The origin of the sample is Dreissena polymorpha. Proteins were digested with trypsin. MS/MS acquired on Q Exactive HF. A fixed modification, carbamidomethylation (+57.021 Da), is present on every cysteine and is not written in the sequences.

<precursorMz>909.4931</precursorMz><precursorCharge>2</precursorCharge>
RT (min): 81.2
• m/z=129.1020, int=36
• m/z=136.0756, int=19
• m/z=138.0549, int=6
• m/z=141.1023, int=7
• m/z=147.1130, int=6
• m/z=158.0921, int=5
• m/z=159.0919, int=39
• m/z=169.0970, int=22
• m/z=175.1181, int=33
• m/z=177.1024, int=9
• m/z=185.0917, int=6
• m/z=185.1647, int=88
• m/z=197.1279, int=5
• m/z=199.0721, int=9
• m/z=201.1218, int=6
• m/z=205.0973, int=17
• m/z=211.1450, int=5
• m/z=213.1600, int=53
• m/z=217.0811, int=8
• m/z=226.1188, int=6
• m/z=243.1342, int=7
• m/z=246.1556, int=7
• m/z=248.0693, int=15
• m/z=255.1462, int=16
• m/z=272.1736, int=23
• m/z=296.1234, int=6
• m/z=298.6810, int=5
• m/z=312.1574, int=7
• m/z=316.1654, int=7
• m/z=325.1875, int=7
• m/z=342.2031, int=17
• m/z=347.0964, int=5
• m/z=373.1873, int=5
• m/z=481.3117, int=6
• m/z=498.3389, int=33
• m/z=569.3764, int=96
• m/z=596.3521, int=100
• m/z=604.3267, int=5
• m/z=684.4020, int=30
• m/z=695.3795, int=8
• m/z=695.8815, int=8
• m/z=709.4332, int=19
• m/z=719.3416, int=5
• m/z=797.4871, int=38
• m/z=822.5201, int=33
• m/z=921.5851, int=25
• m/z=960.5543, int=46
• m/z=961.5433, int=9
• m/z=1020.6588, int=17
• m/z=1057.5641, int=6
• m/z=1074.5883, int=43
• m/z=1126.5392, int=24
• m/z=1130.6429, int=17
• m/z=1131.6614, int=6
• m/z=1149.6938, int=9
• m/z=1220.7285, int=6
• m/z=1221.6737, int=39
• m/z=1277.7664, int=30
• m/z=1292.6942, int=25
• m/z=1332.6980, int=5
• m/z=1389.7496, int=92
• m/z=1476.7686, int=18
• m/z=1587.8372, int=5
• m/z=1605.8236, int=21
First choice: VIESPAFNYLDAPIIR (99%)
Precursor error: -0.4 ppm; Backbone bonds with an ion: 12 of 15; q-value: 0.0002; Protein: Pyruvate dehydrogenase E1 component subunit beta (DPMN_000470, A0A9D4MHE8); Neutral mass: 1816.972 Da
Peak assignments:
* 175.12 = y1
* 498.34 = y4
* 569.38 = y5
* 684.40 = y6
* 797.49 = y7
* 960.55 = y8
* 1074.59 = y9
* 1221.67 = y10
* 1292.69 = y11
* 1389.75 = y12
* 695.38 = y12^2
* 1476.77 = y13
* 1605.82 = y14
* 213.16 = b2
* 342.20 = b3
* 158.09 = y1-NH3
* 481.31 = y4-NH3
* 1057.56 = y9-NH3
* 185.16 = a2
* 141.10 = internal PA-CO
* 169.10 = internal PA
* 185.09 = internal SP
* 199.07 = internal ES-H2O
* 211.15 = internal PI
* 217.08 = internal ES
* 243.13 = internal IE
* 316.17 = internal PAF
* 136.08 = imm Y
* 695.88 = y12^2 M+1